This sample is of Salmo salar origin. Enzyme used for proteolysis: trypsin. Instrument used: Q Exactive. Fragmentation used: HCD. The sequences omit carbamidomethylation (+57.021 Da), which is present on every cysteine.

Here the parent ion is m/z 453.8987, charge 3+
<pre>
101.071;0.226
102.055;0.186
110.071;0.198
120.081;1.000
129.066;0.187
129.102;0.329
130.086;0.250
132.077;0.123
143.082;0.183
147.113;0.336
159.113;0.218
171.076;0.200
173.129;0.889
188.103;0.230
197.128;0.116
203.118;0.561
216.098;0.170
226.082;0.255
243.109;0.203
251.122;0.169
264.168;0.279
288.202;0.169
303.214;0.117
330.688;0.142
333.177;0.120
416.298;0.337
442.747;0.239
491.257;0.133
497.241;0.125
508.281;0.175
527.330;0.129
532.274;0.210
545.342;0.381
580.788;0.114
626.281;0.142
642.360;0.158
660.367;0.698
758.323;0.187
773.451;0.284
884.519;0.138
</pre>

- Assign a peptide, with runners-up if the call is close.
  * NTENQLDELRK | very high, 99%

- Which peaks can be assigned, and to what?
  y5 660.367
y4 545.342
y3 416.298
y1 147.113
y1-H2O 129.102
y6 773.451
y4-H2O++ 264.168
y1-NH3 130.086
y7-NH3++ 442.747
a2 188.103
imm. Q 101.071
imm. E 102.055
y8++ 508.281
b2 216.098
y5-H2O 642.360
y5++ 330.688
y4-H2O 527.330
y2 303.214

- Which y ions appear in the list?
  y1, y2, y3, y4, y5, y6 and y8.

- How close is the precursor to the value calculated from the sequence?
  The computed m/z is 453.9003; the error is therefore -3.5 ppm.

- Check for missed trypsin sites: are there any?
  1, C-terminal to R10.